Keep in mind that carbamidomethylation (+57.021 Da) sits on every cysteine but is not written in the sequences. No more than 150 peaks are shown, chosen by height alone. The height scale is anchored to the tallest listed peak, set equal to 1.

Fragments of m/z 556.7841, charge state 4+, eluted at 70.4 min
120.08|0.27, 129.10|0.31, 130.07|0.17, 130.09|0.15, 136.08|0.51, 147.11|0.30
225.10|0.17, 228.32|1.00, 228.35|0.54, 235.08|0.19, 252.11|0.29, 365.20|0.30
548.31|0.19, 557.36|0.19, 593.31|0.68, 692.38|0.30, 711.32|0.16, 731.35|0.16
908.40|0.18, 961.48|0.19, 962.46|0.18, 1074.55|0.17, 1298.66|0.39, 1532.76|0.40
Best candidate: NHIIDVAYSHIHINDTSFK
Match confidence: 99%
Modified residues: none; Calculated mass: 2223.1073 Da; Intensity explained: 63%; Bond coverage: 8 of 18; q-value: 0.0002; Protein: Outer membrane protein NMB0088 (NCTC10529_00074, A0AAX2J1U1); Measured neutral mass: 2223.107 Da
Explained peaks: 120.08 (immonium F) | 129.10 (y1-H2O) | 130.09 (y1-NH3) | 136.08 (immonium Y) | 147.11 (y1) | 225.10 (internal SH) | 235.08 (b2-NH3) | 252.11 (b2) | 365.20 (b3) | 593.31 (b5) | 692.38 (b6) | 961.48 (y8) | 1074.55 (y9) | 1298.66 (y11) | 1532.76 (y13)

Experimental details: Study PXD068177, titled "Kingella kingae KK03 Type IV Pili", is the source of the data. Species sampled: Kingella kingae PYKK081. The sample: strain: KK03; genotype: wild type; material: purified type IV pili; medium: chocolate agar. Proteins were cut into peptides with trypsin. MS/MS acquired on Orbitrap Exploris 480.